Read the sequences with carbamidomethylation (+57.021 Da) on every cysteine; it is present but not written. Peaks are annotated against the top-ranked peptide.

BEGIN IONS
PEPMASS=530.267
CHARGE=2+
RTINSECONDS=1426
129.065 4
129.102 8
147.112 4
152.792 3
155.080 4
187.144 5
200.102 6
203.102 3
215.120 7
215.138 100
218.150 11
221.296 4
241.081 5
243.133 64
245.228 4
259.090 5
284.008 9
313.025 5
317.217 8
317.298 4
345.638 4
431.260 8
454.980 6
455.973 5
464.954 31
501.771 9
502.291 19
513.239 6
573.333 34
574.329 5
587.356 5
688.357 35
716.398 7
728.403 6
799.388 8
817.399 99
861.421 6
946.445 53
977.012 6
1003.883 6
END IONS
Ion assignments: 147.112 is y1+, 218.150 is y2+, 317.217 is y3+, 431.260 is y4+, 502.291 is y5+, 573.333 is y6+, 688.357 is y7+, 817.399 is y8+, 946.445 is y9+, 243.133 is b2+, 129.102 is y1-H2O+, 799.388 is y8-H2O+, 215.138 is a2+, 241.081 is int. EE-H2O, 259.090 is int. EE
Leading candidate: IEEDAANVAK
Confidence: 99%
Elemental formula: C44H74N12O18
Monoisotopic mass: 1058.5244 Da
Protein match: Thioredoxin domain-containing protein 3 (NME8, Q8N427)
Position in protein: 289-298
Protein's organism: Homo sapiens

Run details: Biological source: Homo sapiens. Tandem mass spectra were obtained by HCD.